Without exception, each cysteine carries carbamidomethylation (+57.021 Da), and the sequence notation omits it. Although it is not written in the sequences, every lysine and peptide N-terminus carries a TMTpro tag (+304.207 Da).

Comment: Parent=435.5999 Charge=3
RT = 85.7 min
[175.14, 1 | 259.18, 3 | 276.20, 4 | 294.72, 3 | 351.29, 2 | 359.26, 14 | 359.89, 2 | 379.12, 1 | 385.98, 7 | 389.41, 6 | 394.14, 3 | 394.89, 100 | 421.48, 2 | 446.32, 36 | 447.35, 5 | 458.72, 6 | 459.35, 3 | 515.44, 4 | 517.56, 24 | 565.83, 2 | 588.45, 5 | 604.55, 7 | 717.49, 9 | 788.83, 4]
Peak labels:
175.14: y1 +R
276.20: y2 +T
389.41: y3 +I
446.32: y4 +G
517.56: y5 +A
588.45: y6 +A
294.72: y6^2
604.55: b3 +ALD
717.49: b4 +L
359.26: b4^2
394.89: b5^2 +A
515.44: b8^2 +AGI
385.98: b5-H2O^2
421.48: b6-H2O^2
447.35: y4 M+1
Candidates, best first: {"ALDLAAGITR": "99%"}
PTMs: only the fixed ones
Elemental formula: C51[13C]7H102N14[15N]2O17
Error: -0.4 ppm
Bonds covered: 7 of 9
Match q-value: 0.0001
From protein: Receptor expression-enhancing protein 6 (Reep6, Q9JM62)
Location: 162-171
Species: Mus musculus
Measured neutral mass: 1303.778 Da
Order not fixed by the main ion series: A1-D3

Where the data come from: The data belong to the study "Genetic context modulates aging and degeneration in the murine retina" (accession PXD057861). Sample origin: Mus musculus. Conditions of this sample: material: retina; mixed conditions: nine mouse strains at 4, 12 and 18 months, both sexes, plus pooled carrier channel. Peptides were generated by digestion with trypsin. Instrument = Orbitrap Eclipse; fragmentation = CID. Expect fragment mass errors of up to 0.5 m/z.